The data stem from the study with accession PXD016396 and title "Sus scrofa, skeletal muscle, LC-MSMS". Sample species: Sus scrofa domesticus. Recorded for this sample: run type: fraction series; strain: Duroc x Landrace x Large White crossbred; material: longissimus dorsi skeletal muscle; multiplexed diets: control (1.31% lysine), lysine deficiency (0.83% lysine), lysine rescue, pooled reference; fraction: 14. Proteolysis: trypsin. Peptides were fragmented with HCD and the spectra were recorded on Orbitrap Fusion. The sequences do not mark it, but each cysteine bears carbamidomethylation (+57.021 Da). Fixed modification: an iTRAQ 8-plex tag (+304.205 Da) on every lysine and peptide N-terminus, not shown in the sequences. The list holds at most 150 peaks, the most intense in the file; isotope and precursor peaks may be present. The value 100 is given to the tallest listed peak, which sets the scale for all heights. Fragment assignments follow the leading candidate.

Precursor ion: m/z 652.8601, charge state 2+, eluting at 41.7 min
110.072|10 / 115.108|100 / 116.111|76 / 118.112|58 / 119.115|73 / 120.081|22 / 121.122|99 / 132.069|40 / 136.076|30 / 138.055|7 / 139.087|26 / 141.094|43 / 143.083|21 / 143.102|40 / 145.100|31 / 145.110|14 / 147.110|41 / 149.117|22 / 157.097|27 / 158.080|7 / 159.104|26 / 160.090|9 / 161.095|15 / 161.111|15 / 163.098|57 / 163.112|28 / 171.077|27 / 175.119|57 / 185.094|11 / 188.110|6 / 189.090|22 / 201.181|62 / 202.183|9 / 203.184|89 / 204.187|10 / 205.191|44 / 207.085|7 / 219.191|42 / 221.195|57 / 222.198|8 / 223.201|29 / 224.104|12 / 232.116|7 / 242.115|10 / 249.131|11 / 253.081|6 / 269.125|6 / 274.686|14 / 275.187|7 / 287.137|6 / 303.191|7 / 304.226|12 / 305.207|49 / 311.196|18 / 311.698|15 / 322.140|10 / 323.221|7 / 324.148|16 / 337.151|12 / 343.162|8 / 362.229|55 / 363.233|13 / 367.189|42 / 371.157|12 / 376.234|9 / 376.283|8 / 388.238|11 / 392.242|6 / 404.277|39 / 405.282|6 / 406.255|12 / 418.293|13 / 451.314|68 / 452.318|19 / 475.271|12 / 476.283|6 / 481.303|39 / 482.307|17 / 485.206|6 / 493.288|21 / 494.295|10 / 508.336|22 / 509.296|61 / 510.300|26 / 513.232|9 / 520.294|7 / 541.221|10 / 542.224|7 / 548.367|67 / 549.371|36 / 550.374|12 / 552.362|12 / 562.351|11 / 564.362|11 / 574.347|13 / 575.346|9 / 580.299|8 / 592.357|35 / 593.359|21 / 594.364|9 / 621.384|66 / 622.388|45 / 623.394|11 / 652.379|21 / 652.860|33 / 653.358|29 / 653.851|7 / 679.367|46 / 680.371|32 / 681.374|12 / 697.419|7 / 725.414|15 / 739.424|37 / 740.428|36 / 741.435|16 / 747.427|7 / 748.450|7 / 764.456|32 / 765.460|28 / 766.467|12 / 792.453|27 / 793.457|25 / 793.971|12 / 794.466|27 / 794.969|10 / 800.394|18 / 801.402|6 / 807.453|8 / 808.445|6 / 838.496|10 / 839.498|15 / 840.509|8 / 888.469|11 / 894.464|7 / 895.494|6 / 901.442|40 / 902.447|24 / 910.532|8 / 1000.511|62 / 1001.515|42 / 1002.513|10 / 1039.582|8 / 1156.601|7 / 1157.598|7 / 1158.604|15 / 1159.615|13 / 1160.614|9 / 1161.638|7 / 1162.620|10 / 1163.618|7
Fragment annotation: tag reporter = 115.11 | tag reporter = 121.12 | tag reporter = 116.11 | tag reporter = 119.12 | tag reporter = 118.11 | y1 = 175.12 | y7 = 901.44 | b1 = 404.28 | p²⁺ = 652.86 | immonium Y = 136.08 | p²⁺ M+1 = 653.36 | y7 M+1 = 902.45 | y6 = 800.39 | b4 = 725.41 | b5 = 888.47 | b3 = 562.35 | a1 = 376.28 | a4 = 697.42 | b1 M+1 = 405.28 | y2-NH3 = 287.14 | y6 M+1 = 801.40
Possible sequences: {"VTGYYIER": 0.90}
Mods: only the fixed ones
Formula: C53[13C]7H93N14[15N]O17
Calculated monoisotopic mass: 1303.7079 Da
Bonds covered: 6 of 7
Observed mass: 1303.706 Da